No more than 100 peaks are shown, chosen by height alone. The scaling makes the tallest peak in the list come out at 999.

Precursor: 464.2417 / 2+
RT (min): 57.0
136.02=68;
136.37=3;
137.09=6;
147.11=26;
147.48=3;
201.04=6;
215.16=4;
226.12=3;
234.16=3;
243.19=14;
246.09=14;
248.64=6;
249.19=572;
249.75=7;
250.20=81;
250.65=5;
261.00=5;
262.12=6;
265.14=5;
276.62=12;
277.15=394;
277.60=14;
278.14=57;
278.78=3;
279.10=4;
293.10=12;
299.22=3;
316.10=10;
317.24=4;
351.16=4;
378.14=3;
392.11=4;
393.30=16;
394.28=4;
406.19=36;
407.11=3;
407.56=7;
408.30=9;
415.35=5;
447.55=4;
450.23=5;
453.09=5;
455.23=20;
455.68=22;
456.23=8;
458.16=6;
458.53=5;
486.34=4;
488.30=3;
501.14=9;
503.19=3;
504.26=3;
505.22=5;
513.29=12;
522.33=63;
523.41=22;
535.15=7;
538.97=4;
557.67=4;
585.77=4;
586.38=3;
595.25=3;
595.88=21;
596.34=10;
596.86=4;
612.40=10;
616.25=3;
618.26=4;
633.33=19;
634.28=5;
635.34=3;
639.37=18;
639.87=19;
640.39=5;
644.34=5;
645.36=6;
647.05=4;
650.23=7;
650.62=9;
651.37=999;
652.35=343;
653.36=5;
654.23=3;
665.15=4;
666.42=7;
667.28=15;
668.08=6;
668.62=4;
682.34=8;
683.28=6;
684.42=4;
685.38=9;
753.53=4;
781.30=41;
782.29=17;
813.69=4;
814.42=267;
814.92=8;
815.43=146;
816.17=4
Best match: IYEEFVK
Match probability: 0.99
Other possibilities: nothing close
Mods: none
Elemental formula: C45H66N8O13
Calculated monoisotopic mass: 926.4749 Da
Precursor error: -6.6 ppm
Share of listed intensity explained: 77%
Bond coverage: 4 of 6
Precursor neutral mass: 926.469 Da
Order not shown by the fragments: E4-V6
Ion assignments:
136.02: imm. Y
147.11: y1
249.19: a2
277.15: b2
406.19: b3
407.11: b3 isotope
455.23: parent-18^2
522.33: y4
523.41: y4 isotope
651.37: y5
652.35: y5 isotope
781.30: b6
782.29: b6 isotope
814.42: y6

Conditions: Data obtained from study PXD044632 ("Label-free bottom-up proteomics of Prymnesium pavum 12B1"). Source species: Prymnesium parvum. Experimental condition: strain: 12B1; material: lyophilized cell pellet; extract: tryptic peptides (urea/SDS lysate). Peptides were produced with trypsin as the protease. Instrument: Orbitrap Fusion; fragmentation: CID. Fragments were measured at unit resolution, so match them within 0.5 m/z.